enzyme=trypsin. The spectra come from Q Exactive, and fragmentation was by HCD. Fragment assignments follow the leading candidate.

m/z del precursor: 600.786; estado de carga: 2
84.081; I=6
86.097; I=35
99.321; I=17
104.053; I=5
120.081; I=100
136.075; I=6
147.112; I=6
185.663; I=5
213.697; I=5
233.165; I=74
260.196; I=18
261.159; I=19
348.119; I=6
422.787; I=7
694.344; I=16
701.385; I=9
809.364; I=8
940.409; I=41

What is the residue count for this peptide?
Peptide length = 10 residues.

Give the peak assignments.
147.112 -> y1+, 260.196 -> y2+, 694.344 -> y6+, 809.364 -> y7+, 940.409 -> y8+, 261.159 -> b2+, 233.165 -> a2+, 348.119 -> MDT internal, 84.081 -> imm K-NH3, 86.097 -> imm L/I, 104.053 -> imm M, 120.081 -> imm F

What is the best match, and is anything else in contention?
FLMDTMSDLK [confident]